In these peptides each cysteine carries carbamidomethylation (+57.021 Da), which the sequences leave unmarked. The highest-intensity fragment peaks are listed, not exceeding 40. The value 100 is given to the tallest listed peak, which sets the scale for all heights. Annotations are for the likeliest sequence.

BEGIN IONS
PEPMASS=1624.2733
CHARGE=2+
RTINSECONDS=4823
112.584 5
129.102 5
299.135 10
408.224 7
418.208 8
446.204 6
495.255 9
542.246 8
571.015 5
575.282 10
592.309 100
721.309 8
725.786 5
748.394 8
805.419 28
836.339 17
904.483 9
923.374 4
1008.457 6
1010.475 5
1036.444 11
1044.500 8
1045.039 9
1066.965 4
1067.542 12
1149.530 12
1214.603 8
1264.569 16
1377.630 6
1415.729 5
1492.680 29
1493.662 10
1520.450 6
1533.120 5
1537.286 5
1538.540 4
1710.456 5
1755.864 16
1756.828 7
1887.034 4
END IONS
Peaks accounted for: {"y3 +NFK": 408.22, "y4 +S": 495.26, "y5 +P": 592.31, "y7 +GV": 748.39, "y8 +G": 805.42, "y9 +V": 904.48, "y10 +Y": 1067.54, "y11 +F": 1214.60, "y16": 1755.86, "b7": 721.31, "b8 +D": 836.34, "b9 +S": 923.37, "b10 +L": 1036.44, "b11 +L": 1149.53, "b12 +D": 1264.57, "b13 +L": 1377.63, "b14 +D": 1492.68, "y1-H2O": 129.10, "y5-NH3": 575.28, "b19-H2O(2+)": 1008.46, "int PSN": 299.14, "int PSNF": 446.20, "int PEDTV": 542.25}
Ranking: {"KGEFSGDDSLLDLDPEDTVFYVGGVPSNFK": "99%"}
Modified residues: none
Molecular formula: C146H215N33O51
Monoisotopic mass: 3246.5245 Da
Precursor mass error: +2.3 ppm
Cleavages seen: 16 of 29

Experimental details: Sample species: Homo sapiens. Conditions of this sample: clinical group: histologically normal; time: adult; material: urinary bladder; extract: basic reversed-phase peptide fractionation; method: basic reversed-phase fractionation, LTQ Orbitrap Elite; fraction: 12. Enzymatic digestion was performed using trypsin. Peptide fragmentation: HCD.